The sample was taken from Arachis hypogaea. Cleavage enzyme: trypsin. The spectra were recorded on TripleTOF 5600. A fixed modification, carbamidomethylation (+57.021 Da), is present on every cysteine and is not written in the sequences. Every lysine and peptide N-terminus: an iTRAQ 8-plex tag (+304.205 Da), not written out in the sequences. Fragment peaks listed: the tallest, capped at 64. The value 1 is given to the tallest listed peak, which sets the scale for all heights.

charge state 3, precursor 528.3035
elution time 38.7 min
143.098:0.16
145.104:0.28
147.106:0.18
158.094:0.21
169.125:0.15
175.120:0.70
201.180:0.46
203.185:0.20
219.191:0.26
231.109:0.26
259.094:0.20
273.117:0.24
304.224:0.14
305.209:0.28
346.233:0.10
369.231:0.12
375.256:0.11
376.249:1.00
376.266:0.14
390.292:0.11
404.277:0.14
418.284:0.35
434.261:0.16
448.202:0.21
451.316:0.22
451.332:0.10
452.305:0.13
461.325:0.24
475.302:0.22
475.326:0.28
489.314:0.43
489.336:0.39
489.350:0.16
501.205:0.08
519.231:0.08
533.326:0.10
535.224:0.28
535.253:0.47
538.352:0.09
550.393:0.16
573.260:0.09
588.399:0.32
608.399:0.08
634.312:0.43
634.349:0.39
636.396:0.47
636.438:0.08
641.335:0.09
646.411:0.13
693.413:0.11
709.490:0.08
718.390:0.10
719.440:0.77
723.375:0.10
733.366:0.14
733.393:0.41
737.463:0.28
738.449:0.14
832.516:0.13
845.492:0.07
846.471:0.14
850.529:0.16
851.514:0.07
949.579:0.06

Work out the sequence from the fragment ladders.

The precursor's neutral mass is 1581.889 Da, given m/z 528.3035 and charge 3+.

y series from the C-terminal end, starting value H2O + H+ (19.018):
y1 175.120: +156.102 = R
y 535.253: +360.133 = a stretch that the mass alone does not identify
y 634.312: +99.059 = V
y 733.393: +99.081 = V
y 846.471: +113.078 = L/I
Beyond the last y ion, up to the whole peptide (MH+): 736.42 = a stretch that the mass alone does not identify

Here is the b series, read from the N-terminus and starting from a proton (1.007):
b1 376.249: +375.242 = A with the terminal +304.21
b2 489.336: +113.087 = L/I
b3 636.396: +147.060 = F
b4 737.463: +101.067 = T
b5 850.529: +113.066 = L/I

These singly charged ions give only part of the sequence: ALFTLVV<gap 360.133>R. Any L could be I.

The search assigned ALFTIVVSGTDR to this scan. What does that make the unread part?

SGTD weighs 360.128, for the gap of 360.133.
Calculated mass 1581.903 Da; observed 1581.889 Da.

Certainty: almost certain, 99%
Identified fragments:
175.120: y1
535.253: y5
634.312: y6
733.393: y7
846.471: y8
376.249: b1
489.336: b2
636.396: b3
737.463: b4
850.529: b5
158.094: y1-NH3
273.117: y2-NH3
719.440: b4-H2O
832.516: b5-H2O
608.399: a3